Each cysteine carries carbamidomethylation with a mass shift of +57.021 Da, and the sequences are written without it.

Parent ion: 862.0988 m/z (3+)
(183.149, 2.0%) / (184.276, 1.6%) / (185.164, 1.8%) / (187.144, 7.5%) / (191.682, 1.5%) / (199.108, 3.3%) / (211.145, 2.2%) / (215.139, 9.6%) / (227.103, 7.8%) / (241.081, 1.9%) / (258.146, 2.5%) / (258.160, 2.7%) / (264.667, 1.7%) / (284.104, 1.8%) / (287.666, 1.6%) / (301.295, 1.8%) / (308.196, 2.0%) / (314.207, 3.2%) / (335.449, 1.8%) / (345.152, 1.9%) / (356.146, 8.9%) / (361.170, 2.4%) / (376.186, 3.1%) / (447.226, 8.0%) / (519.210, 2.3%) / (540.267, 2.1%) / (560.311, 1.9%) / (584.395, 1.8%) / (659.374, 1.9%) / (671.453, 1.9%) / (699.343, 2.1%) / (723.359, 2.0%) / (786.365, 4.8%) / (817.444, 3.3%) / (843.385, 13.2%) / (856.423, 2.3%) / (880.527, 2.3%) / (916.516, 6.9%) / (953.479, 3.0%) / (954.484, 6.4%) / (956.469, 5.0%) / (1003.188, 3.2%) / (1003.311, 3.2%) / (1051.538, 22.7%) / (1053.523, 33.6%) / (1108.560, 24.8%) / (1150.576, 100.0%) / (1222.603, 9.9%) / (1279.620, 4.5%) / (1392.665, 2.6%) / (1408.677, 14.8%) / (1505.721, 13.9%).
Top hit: LFDAIVTGVYPEEPPLGGGSSTSYK
Confidence: almost certain, 99%
Elemental formula: C118H178N26O39; Theoretical neutral mass: 2583.2745 Da; Error: +0.0 ppm; Share of listed intensity explained: 62%; Cleavages seen: 14 of 24; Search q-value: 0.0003; Protein match: Post-transcriptional regulator MKT1 (MKT1, P40850); Residues: 429-453; Organism: Saccharomyces cerevisiae; Order not fixed by the main ion series: L1-D3, T7-G8, P11-E12, G18-T22, S23-K25
Marked peaks: 199.108 (y3^2), 786.365 (y8), 843.385 (y9), 956.469 (y10), 1053.523 (y11), 1150.576 (y12), 1279.620 (y13), 1505.721 (y15), 376.186 (b3), 447.226 (b4), 560.311 (b5), 659.374 (b6), 817.444 (b8), 916.516 (b9), 856.423 (p-NH3^3), 183.149 (internal PL-CO), 211.145 (internal PL), 227.103 (internal PE), 258.146 (internal VTG), 308.196 (internal PPL), 314.207 (internal IVT), 356.146 (internal PEE), 519.210 (internal YPEE)

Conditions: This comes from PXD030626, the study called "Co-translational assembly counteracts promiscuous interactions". Species sampled: Saccharomyces cerevisiae. Recorded for this sample: material: affinity pull-down eluate. Peptides were produced with trypsin as the protease. Run on Orbitrap Fusion Lumos. Where isotope peaks gave a fragment's charge, it was converted to its singly charged m/z.